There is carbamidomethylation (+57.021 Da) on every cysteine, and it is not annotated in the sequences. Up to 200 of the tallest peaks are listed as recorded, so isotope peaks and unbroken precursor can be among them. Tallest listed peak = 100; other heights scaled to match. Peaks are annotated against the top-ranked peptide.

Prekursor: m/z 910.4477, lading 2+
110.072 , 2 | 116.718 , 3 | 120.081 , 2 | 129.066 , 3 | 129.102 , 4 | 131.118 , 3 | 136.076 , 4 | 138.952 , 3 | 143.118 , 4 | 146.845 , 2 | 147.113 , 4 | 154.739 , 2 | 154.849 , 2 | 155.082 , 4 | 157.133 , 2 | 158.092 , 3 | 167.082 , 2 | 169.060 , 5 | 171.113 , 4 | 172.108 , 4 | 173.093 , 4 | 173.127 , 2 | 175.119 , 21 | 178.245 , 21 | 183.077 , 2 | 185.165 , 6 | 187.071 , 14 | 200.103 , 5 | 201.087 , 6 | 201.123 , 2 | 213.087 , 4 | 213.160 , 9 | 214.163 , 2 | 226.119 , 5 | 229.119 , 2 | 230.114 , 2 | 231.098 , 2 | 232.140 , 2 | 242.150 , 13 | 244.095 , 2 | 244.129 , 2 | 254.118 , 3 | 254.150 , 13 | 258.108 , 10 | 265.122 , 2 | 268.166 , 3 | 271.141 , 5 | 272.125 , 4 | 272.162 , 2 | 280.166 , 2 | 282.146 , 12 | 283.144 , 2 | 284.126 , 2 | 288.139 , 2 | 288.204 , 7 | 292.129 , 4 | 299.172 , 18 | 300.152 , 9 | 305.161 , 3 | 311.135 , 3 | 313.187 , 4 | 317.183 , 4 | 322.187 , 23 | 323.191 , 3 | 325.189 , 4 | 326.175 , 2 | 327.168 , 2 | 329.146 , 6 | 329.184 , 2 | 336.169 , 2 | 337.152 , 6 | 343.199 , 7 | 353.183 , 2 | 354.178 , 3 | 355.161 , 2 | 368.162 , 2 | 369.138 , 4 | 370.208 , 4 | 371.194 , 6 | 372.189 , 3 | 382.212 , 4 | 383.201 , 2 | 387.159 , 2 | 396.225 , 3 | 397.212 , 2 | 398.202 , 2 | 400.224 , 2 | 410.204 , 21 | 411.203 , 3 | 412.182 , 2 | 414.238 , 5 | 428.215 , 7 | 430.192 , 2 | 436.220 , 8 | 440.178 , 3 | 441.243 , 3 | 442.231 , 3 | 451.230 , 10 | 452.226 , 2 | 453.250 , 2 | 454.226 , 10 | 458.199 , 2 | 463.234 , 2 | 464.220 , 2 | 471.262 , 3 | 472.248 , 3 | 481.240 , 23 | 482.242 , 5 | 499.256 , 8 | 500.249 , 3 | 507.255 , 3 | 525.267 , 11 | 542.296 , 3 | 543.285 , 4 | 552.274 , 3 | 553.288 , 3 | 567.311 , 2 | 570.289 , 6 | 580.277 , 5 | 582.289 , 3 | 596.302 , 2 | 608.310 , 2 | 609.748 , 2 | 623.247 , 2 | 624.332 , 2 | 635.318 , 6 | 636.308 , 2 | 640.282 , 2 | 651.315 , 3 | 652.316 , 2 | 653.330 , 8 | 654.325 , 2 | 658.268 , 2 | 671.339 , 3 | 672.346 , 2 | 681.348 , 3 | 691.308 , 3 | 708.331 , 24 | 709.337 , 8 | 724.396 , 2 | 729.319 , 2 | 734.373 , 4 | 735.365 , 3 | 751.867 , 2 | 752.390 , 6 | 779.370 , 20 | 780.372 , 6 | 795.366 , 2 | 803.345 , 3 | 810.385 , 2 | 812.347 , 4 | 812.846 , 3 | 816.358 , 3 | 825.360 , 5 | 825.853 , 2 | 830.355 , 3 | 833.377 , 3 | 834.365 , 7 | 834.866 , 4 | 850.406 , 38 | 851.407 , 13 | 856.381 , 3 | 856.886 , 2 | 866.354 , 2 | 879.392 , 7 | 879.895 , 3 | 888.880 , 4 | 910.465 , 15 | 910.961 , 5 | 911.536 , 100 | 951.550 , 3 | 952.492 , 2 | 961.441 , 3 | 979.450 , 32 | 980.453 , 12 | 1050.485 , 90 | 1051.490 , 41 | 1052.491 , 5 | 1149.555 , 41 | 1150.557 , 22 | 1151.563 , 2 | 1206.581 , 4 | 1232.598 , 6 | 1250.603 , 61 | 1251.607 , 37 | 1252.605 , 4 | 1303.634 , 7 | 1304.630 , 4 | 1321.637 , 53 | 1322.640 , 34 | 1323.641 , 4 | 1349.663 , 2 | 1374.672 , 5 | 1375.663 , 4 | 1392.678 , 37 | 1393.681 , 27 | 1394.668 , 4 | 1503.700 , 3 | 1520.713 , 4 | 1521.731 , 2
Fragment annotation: y1 +R (175.119), y2 +F (322.187), y3 +E (451.230), y4 +E (580.277), y5 +A (651.315), y6 +G (708.331), y7 +A (779.370), y8 +A (850.406), y9 +E (979.450), y10 +A (1050.485), y11 +V (1149.555), y12 +T (1250.603), y13 +A (1321.637), y14 +A (1392.678), b2 +EG (187.071), b4 +LQ (428.215), b5 +A (499.256), b6 +A (570.289), b7 +T (671.339), y1-NH3 (158.092), y2-NH3 (305.161), y6-NH3 (691.308), y8-NH3 (833.377), y9-H2O (961.441), y12-H2O (1232.598), y13-H2O (1303.634), y14-H2O (1374.672), y15-NH3 (1503.700), y15-H2O++ (751.867), b2-H2O (169.060), b3-H2O (282.146), b4-H2O (410.204), b5-H2O (481.240), b6-H2O (552.274), b7-H2O (653.330), b8-H2O (752.390), a3 (272.162), a6 (542.296), int. AG (129.066), int. GL-CO (143.118), int. AT-H2O (155.082), int. GL (171.113), int. QA-CO (172.108), int. AT (173.093), int. TV-CO (173.127), int. AE-H2O (183.077), int. QA (200.103), int. AE (201.087), int. TV (201.123), int. AAT-H2O (226.119), int. LQ (242.150), int. AAT (244.129), int. GAE (258.108), int. QAA (271.141), int. AEA (272.125), int. GLQ (299.172), int. LQA (313.187), int. EAAG (329.146), int. AATV (343.199), int. GLQA (370.208), int. VAEA (371.194), int. QAAT (372.189), F immonium (120.081), y2 M+1 (323.191), b5-H2O M+1 (482.242), y5 M+1 (652.316), b7 M+1 (672.346), y6 M+1 (709.337), y7 M+1 (780.372), y8 M+1 (851.407), y9 M+1 (980.453), y10 M+1 (1051.490), y10 M+2 (1052.491), y11 M+1 (1150.557), y11 M+2 (1151.563), y12 M+1 (1251.607), y12 M+2 (1252.605), y13-H2O M+1 (1304.630), y13 M+1 (1322.640), y13 M+2 (1323.641), y14-H2O M+1 (1375.663), y14 M+1 (1393.681)
Possible sequences:
1) EGLQAATVAEAAGAEEFR [99%]
Mods: none; Mass error: +3.3 ppm; Share of listed intensity explained: 66%; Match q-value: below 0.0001; Precursor neutral mass: 1818.881 Da

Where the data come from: Taxon: Moorella thermoacetica ATCC 39073. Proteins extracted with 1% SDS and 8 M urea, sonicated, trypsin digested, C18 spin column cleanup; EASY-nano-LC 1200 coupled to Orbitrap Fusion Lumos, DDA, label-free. Proteins were proteolysed with trypsin. MS2 spectra: HCD, acquired on Orbitrap Fusion Lumos.